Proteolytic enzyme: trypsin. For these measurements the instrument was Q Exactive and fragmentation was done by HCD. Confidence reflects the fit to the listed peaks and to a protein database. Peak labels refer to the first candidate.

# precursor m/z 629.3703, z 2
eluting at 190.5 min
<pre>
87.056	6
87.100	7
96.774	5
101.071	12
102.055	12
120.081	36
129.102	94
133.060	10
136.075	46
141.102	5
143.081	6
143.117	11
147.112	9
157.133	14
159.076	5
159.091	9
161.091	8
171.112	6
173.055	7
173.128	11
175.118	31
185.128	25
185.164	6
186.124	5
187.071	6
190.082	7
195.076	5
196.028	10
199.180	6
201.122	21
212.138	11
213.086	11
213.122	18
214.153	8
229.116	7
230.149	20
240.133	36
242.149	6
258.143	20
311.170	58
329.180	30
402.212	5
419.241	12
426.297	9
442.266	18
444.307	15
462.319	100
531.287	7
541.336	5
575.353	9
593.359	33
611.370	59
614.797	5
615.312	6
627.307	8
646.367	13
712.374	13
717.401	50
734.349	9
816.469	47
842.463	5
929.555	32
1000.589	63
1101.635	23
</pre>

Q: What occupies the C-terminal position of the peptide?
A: R = arginine.

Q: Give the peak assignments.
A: 175.12 = y1; 419.24 = y3; 646.37 = y5; 717.40 = y6; 816.47 = y7; 929.56 = y8; 1000.59 = y9; 1101.64 = y10; 258.14 = b2; 329.18 = b3; 442.27 = b4; 541.34 = b5; 402.21 = y3-NH3; 240.13 = b2-H2O; 311.17 = b3-H2O; 129.10 = a1; 230.15 = a2; 143.12 = internal VA-CO; 157.13 = internal AL-CO; 171.11 = internal VA; 185.13 = internal AL; 87.06 = imm. N; 120.08 = imm. F

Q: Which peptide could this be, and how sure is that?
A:
#1 [+57.0215]-VTALVANLPFR, 85%

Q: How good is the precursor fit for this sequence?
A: The calculated m/z equals 629.3693; accordingly, the error equals +1.5 ppm.

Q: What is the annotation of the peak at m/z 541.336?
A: Peak at m/z 541.336, assigned b5: the first 5 residues (VTALV), charge 1+.

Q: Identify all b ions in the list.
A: b2, b3, b4 and b5.